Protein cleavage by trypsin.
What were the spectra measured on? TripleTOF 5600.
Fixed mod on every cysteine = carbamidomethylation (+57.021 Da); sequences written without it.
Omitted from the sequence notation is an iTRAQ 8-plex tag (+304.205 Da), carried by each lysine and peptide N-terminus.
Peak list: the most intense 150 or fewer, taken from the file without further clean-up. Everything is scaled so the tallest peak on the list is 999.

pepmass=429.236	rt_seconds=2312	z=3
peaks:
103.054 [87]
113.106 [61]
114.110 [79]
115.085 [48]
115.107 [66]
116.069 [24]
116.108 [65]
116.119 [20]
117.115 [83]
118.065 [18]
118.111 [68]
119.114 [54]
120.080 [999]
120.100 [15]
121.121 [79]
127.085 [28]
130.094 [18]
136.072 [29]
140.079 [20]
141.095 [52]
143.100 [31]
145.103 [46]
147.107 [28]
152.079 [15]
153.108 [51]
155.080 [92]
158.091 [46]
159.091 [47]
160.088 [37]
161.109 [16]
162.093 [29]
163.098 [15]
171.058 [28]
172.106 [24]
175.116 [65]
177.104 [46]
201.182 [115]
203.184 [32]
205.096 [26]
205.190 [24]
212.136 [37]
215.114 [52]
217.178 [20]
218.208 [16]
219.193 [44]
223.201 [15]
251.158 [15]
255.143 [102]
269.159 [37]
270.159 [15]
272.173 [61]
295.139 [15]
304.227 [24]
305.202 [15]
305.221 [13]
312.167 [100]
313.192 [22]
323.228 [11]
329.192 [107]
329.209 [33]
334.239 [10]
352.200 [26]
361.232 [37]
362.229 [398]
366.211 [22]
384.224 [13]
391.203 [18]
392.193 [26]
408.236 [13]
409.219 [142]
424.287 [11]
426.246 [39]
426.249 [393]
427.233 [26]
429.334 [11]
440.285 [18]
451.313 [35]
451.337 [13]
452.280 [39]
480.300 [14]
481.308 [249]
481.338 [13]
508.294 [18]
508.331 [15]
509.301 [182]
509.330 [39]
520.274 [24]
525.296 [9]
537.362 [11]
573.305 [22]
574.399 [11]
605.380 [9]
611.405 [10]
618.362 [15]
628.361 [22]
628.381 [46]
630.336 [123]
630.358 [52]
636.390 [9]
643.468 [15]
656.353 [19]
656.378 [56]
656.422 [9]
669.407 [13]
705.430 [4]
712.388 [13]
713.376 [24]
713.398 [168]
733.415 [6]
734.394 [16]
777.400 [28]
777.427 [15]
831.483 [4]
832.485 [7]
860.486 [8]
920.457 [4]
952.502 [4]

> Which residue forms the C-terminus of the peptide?
R, that is, arginine.

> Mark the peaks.
113.106 -> tag reporter | 114.110 -> tag reporter | 115.107 -> tag reporter | 116.108 -> tag reporter | 116.119 -> tag reporter | 117.115 -> tag reporter | 118.111 -> tag reporter | 119.114 -> tag reporter | 121.121 -> tag reporter | 127.085 -> internal PG-28 | 155.080 -> internal PG | 158.091 -> y1-17 | 175.116 -> y1 | 205.096 -> internal FG | 255.143 -> y2-17 | 272.173 -> y2 | 312.167 -> y3-17 | 329.192 -> y3 | 334.239 -> a1 | 362.229 -> b1 | 408.236 -> y4-18 | 409.219 -> y4-17 | 426.246 -> y4 | 481.308 -> a2 | 509.301 -> b2 | 573.305 -> y5 | 628.381 -> a3 | 630.336 -> y6 | 656.378 -> b3 | 713.398 -> b4 | 777.400 -> y7

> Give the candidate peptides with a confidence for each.
- GFFGFPGPR | firm

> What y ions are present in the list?
y1, y2, y3, y4, y5, y6 and y7.

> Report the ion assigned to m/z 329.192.
m/z 329.192 corresponds to y3, i.e. the last 3 residues (GPR), charge 1+.